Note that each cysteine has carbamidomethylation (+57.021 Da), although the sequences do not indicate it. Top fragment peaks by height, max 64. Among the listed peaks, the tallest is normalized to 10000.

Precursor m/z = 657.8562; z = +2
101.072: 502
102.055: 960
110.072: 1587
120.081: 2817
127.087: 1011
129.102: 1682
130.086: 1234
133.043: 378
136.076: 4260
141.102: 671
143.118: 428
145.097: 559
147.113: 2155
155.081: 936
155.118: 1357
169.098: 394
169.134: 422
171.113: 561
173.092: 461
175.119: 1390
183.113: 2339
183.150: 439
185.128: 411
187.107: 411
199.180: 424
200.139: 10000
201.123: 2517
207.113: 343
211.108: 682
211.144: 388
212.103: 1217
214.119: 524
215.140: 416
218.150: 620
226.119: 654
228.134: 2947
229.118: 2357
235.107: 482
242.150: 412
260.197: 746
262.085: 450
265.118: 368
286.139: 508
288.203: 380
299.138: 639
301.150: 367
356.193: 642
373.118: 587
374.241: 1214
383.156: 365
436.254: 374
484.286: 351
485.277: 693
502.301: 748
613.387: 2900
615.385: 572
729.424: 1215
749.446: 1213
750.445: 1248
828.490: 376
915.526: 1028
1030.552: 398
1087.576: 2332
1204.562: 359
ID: NLGDSVNLQNLK
Confidence: near certain, 99%
PTMs: none | Monoisotopic mass: 1313.6939 Da | Error: +3.0 ppm | Share of listed intensity explained: 43% | Cleavages seen: 10 of 11 | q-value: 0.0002 | Source protein: Receptor L-domain domain-containing protein (irld-3, P91205) | Location: 85-96 | Measured neutral mass: 1313.698 Da
Ions assigned: 101.072 (immonium Q) | 129.102 (y1-18) | 130.086 (y1-17) | 147.113 (y1) | 200.139 (a2) | 211.108 (b2-17) | 228.134 (b2) | 260.197 (y2) | 286.139 (internal-LGD) | 301.150 (internal-SVN) | 356.193 (internal-NLQ) | 374.241 (y3) | 383.156 (b4-17) | 484.286 (y4-18) | 485.277 (y4-17) | 502.301 (y4) | 615.385 (y5) | 729.424 (y6) | 828.490 (y7) | 915.526 (y8) | 1030.552 (y9) | 1087.576 (y10)

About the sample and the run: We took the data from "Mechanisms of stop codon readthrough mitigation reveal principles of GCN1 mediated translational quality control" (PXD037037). Species listed for the study: Caenorhabditis elegans and Homo sapiens. Peptides were generated by digestion with trypsin. Mass spectrometer: Q Exactive HF. Fragmentation method: HCD.